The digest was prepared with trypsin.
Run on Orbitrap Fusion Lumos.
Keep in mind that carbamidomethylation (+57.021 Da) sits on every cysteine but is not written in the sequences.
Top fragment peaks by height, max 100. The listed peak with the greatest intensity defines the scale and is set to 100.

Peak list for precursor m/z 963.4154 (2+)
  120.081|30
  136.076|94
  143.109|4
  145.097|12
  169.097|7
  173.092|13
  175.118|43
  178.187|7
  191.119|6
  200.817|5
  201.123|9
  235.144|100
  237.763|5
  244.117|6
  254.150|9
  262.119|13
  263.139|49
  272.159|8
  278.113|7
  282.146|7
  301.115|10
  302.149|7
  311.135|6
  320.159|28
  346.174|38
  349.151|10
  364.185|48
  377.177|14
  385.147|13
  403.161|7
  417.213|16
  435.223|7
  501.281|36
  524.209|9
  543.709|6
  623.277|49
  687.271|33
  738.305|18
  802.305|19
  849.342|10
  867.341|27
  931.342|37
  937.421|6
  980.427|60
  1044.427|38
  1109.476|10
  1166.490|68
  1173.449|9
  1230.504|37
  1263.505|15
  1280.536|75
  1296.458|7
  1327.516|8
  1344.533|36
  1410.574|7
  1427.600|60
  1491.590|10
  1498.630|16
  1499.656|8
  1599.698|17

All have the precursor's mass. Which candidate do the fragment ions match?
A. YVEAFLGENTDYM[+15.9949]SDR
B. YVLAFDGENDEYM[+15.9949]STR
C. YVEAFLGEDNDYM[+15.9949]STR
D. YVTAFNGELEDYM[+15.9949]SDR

D, sequence YVTAFNGELEDYM[+15.9949]SDR. b and y ion matches: 6 for A, 2 for B, 2 for C and 13 for D.

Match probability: 0.99
Fragment annotation:
- a(2), 235.14
- Y immonium, 136.08
- y(11)-CH4SO, 1280.54
- y(10)-CH4SO, 1166.49
- y(8)-CH4SO, 980.43
- y(12)-CH4SO, 1427.60
- b(2), 263.14
- y(5)-CH4SO, 623.28
- b(3), 364.19
- y(1), 175.12
- b(3)-H2O, 346.17
- y(8), 1044.43
- y(7), 931.34
- y(10), 1230.50
- y(11), 1344.53
- y(5), 687.27
- F immonium, 120.08
- internal-TAF, 320.16
- y(7)-CH4SO, 867.34
- y(6), 802.31
- y(6)-CH4SO, 738.31
- b(4)-H2O, 417.21
- y(13)-CH4SO, 1498.63
- y(3), 377.18
- internal-TA, 173.09
- internal-FN, 262.12
- internal-TA-CO, 145.10
- y(12), 1491.59
- internal-NGE, 301.12
- y(9)-CH4SO, 1109.48
- internal-VTA-H2O, 254.15
- y(4), 524.21
- internal-VT, 201.12
- internal-VTA, 272.16
- y(11)-NH3, 1327.52
- b(4), 435.22
- internal-TAF-H2O, 302.15